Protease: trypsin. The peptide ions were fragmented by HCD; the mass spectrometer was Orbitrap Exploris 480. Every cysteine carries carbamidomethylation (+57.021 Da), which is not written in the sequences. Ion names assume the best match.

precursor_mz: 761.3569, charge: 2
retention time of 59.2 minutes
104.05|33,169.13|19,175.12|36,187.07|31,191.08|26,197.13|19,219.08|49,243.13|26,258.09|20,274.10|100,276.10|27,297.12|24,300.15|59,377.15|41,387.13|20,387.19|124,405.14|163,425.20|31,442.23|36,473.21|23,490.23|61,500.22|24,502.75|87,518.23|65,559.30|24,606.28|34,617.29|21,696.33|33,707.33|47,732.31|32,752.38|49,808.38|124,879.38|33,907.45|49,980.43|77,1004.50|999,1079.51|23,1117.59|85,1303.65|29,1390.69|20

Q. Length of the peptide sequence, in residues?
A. A total of 14 residues.

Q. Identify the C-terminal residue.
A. R, that is, arginine.

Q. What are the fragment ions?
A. 104.05 = Imm-M, 169.13 = internal PV-CO, 175.12 = y1, 191.08 = a2, 197.13 = internal PV, 219.08 = b2, 243.13 = internal EL, 258.09 = b3-H2O, 274.10 = internal SGE, 276.10 = b3, 300.15 = internal GEL, 377.15 = a4, 387.13 = b4-H2O, 387.19 = internal SGEL, 405.14 = b4, 490.23 = a5, 500.22 = b5-H2O, 502.75 = y9^2, 518.23 = b5, 559.30 = y10^2, 606.28 = y5, 696.33 = b7-H2O, 707.33 = y6, 808.38 = y7, 907.45 = y8, 1004.50 = y9, 1117.59 = y10, 1303.65 = y12, 1390.69 = y13

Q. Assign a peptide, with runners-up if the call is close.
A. {"MSGELPVTTSQSER": "highly likely"}
Likely interfering peptide: EGQQVTFDTEPDR (2+, m/z 761.34): 187.07 = b2, 617.29 = y5, 732.31 = y6, 879.38 = y7, 980.43 = y8